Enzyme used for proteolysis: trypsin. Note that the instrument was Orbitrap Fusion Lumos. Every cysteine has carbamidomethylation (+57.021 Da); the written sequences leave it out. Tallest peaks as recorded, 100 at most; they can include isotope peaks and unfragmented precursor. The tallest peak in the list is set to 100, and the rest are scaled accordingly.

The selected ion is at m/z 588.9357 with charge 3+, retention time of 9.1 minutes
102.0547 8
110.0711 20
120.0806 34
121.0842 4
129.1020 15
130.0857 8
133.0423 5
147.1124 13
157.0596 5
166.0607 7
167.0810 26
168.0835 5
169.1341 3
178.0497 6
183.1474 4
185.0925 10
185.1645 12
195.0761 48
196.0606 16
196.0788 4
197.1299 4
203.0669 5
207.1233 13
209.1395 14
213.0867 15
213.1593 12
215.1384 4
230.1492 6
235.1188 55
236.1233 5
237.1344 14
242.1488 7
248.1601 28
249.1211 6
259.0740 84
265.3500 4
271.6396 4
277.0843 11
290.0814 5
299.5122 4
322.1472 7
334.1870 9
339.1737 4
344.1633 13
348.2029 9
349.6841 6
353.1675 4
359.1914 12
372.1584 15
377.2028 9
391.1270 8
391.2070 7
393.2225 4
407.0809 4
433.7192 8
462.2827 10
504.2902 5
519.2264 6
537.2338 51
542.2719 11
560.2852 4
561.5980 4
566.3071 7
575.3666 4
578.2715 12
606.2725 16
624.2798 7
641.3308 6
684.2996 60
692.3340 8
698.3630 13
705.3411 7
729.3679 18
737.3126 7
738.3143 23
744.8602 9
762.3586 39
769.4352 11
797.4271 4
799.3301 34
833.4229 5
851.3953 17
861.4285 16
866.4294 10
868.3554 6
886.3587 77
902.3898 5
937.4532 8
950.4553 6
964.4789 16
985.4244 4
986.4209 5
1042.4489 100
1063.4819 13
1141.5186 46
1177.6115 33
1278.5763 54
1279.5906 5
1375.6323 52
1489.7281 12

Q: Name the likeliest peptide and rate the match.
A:
1) EM[+15.9949]LPHVGVSDFCETK [confident, 99%]

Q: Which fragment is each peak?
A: y1 +K at 147.11, y2 +T at 248.16, y3 +E at 377.20, y4 +C at 537.23, y5 +F at 684.30, y6 +D at 799.33, y7 +S at 886.36, y8 +V at 985.42, y9 +G at 1042.45, y10 +V at 1141.52, y11 +H at 1278.58, y12 +P at 1375.63, y13^2 +L at 744.86, b2 +EM[+15.9949] at 277.08, b5 +LPH at 624.28, y1-H2O at 129.10, y1-NH3 at 130.09, y2-H2O at 230.15, y3-H2O at 359.19, y4-H2O at 519.23, y7-H2O at 868.36, b2-CH4SO at 213.09, b2-H2O at 259.07, b3-H2O at 372.16, b5-CH4SO at 560.29, b5-H2O at 606.27, b6-H2O at 705.34, b7-H2O at 762.36, b8-H2O at 861.43, b10-H2O at 1063.48, a1 at 102.05, int(SD) at 203.07, int(PH-CO) at 207.12, int(HV-CO) at 209.14, int(PH) at 235.12, int(HV) at 237.13, int(CE) at 290.08, int(PHV) at 334.19, int(LPH) at 348.20, int(CET) at 391.13, int(PHVG) at 391.21, int(HVGV) at 393.22, imm(H) at 110.07, imm(F) at 120.08, imm(C(cam)) at 133.04, imm(F) M+1 at 121.08, int(PH) M+1 at 236.12, y8 M+1 at 986.42, y11 M+1 at 1279.59

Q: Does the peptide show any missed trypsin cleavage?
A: None present.